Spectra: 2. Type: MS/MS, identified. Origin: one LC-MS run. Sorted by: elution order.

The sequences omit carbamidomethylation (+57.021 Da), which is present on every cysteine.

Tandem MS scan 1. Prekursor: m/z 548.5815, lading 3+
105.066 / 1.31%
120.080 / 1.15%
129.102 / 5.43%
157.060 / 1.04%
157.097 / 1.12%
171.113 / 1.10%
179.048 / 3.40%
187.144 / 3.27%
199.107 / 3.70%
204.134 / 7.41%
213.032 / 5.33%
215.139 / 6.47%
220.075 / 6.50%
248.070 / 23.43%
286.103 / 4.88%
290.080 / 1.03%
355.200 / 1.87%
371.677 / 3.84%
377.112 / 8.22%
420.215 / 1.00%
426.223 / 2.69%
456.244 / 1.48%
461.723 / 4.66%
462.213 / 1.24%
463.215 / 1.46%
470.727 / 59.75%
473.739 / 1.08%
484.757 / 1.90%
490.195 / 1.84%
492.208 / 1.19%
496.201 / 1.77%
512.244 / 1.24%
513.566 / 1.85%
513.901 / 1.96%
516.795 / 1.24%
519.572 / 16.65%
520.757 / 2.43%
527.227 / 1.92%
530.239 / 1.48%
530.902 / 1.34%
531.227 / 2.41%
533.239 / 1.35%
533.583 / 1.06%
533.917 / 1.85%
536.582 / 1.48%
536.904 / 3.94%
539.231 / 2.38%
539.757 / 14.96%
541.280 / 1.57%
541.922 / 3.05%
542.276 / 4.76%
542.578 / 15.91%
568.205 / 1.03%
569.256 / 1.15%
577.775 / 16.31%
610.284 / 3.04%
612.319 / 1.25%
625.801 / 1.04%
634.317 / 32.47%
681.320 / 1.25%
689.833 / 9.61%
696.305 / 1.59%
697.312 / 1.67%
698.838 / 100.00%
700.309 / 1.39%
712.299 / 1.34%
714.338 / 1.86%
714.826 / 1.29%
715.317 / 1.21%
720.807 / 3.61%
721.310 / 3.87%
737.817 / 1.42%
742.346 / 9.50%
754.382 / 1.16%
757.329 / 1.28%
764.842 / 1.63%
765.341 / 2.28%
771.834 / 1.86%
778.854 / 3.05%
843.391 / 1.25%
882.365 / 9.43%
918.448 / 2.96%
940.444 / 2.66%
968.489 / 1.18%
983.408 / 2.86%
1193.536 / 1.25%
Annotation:
m/z 204.134: y2
m/z 463.215: y5
m/z 610.284: y6
m/z 420.215: y8 2+
m/z 520.757: y10 2+
m/z 577.775: y11 2+
m/z 634.317: y12 2+
m/z 698.838: y13 2+
m/z 778.854: y14 2+
m/z 519.572: y14 3+
m/z 248.070: b2
m/z 377.112: b3
m/z 490.195: b4
m/z 720.807: b13 2+
m/z 129.102: y1-H2O
m/z 512.244: y10-NH3 2+
m/z 569.256: y11-NH3 2+
m/z 625.801: y12-NH3 2+
m/z 689.833: y13-H2O 2+
m/z 712.299: b13-NH3 2+
m/z 220.075: a2
m/z 542.578: parent-H2O 3+
m/z 290.080: int. CE
m/z 120.080: imm. F
m/z 721.310: b13 2+ 13C
Possible peptides: {"SCEINNSTKFSGDGK": "almost certain"}
PTMs: only the fixed ones
Precursor error: -1.8 ppm
Neutral mass: 1642.723 Da

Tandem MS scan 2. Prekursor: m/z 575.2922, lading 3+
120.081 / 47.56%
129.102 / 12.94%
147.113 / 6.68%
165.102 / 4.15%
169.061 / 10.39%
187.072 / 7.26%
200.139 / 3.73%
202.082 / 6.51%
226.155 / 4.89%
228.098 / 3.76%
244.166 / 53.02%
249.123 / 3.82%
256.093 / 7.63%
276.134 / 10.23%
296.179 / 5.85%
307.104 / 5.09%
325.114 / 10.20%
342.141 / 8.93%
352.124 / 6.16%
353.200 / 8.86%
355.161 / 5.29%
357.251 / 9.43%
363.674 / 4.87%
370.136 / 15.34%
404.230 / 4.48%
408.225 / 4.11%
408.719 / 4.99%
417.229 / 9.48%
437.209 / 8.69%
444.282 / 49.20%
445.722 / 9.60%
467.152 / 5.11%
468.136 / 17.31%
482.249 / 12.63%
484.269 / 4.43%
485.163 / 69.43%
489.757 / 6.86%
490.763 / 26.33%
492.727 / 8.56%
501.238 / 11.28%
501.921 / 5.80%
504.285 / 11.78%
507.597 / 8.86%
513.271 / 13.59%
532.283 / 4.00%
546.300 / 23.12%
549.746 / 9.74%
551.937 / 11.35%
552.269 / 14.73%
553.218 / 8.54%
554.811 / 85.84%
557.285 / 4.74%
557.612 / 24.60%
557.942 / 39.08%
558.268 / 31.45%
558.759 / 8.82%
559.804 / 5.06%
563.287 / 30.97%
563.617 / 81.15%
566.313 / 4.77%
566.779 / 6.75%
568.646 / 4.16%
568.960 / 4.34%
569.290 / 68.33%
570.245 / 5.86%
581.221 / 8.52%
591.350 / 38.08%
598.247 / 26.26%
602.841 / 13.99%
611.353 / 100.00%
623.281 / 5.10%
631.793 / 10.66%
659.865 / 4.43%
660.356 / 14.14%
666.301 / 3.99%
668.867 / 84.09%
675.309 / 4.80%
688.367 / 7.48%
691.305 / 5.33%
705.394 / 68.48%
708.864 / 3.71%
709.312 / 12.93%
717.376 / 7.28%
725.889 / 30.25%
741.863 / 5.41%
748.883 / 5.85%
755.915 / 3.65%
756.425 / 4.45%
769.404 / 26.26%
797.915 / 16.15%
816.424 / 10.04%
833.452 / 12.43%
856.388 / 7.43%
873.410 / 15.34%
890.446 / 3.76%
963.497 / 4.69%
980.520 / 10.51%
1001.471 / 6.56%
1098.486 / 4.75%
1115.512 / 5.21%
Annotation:
m/z 147.113: y1
m/z 244.166: y2
m/z 357.251: y3
m/z 444.282: y4
m/z 591.350: y5
m/z 296.179: y5 2+
m/z 705.394: y6
m/z 353.200: y6 2+
m/z 833.452: y7
m/z 417.229: y7 2+
m/z 980.520: y8
m/z 490.763: y8 2+
m/z 554.811: y9 2+
m/z 611.353: y10 2+
m/z 668.867: y11 2+
m/z 725.889: y12 2+
m/z 769.404: y13 2+
m/z 513.271: y13 3+
m/z 797.915: y14 2+
m/z 532.283: y14 3+
m/z 187.072: b2
m/z 129.102: y1-H2O
m/z 226.155: y2-H2O
m/z 688.367: y6-NH3
m/z 816.424: y7-NH3
m/z 408.225: y7-H2O 2+
m/z 408.719: y7-NH3 2+
m/z 963.497: y8-NH3
m/z 482.249: y8-NH3 2+
m/z 546.300: y9-NH3 2+
m/z 602.841: y10-NH3 2+
m/z 659.865: y11-H2O 2+
m/z 660.356: y11-NH3 2+
m/z 717.376: y12-NH3 2+
m/z 169.061: b2-H2O
m/z 256.093: b3-H2O
m/z 370.136: b4-H2O
m/z 485.163: b5-H2O
m/z 598.247: b6-H2O
m/z 363.674: b7-H2O 2+
m/z 873.410: b8-H2O
m/z 437.209: b8-H2O 2+
m/z 1001.471: b9-H2O
m/z 501.238: b9-H2O 2+
m/z 1115.512: b10-H2O
m/z 631.793: b11-H2O 2+
m/z 675.309: b12-H2O 2+
m/z 569.290: parent-H2O 3+
m/z 202.082: int. SN
m/z 276.134: int. FQ
m/z 404.230: int. KFQ
m/z 504.285: int. DLKF
m/z 120.081: imm. F
Possible peptides: {"EGSNDLKFQNFSLPK": "almost certain"}
PTMs: none
Precursor error: -1.7 ppm
Neutral mass: 1722.855 Da

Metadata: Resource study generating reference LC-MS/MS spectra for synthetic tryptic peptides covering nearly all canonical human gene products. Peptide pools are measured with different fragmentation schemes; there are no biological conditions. Sample conditions: run type: standard. Fragmentation technique: HCD. Sample: chemically synthesised peptides.